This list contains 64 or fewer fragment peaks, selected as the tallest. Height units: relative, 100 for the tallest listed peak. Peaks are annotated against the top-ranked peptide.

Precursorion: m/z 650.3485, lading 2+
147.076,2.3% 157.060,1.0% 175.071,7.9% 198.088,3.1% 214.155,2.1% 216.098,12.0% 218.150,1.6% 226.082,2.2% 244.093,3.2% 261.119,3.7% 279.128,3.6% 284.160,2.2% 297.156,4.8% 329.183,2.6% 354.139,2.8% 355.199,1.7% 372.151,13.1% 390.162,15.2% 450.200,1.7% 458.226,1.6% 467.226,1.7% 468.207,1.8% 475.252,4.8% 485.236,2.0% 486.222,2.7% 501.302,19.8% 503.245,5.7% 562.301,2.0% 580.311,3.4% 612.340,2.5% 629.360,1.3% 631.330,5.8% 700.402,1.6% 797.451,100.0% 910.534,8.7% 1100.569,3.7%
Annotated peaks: {"218.150": "y2", "501.302": "y5", "629.360": "y6", "700.402": "y7", "797.451": "y8", "910.534": "y9", "175.071": "b2", "390.162": "b4", "503.245": "b5", "612.340": "y6-NH3", "157.060": "b2-H2O", "244.093": "b3-H2O", "372.151": "b4-H2O", "485.236": "b5-H2O", "486.222": "b5-NH3", "147.076": "a2", "475.252": "a5", "198.088": "int(SQ-H2O)", "216.098": "int(SQ)", "284.160": "int(PSV)", "297.156": "int(PAQ)", "329.183": "int(SQI)", "355.199": "int(PSVA)", "580.311": "int(PAQPSV)"}
Peptide matches:
1. SSSQIPAQPSVAK	99%
PTMs: none
Formula: C55H94N16O20
Precursor error: -0.4 ppm
Bonds covered: 7 of 12
From protein: Protein PRRC2C (PRRC2C, Q9Y520)
Location: 375-387
Protein's organism: Homo sapiens
Precursor neutral mass: 1298.682 Da

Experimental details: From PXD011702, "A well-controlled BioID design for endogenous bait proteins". Derived from Homo sapiens. Sample details: strain: HCT116; material: cells; treatment: doxorubicin and biotin; dose: doxorubicin 1 µM; biotin 50 µM; time: 24 h; medium: McCoy's 5A with dialyzed FBS; extract: streptavidin enrichment of biotinylated proteins. The protease used was trypsin. Note that the instrument was Q Exactive. Multiply charged fragments may be listed at their singly charged m/z, since the data were charge-deconvoluted.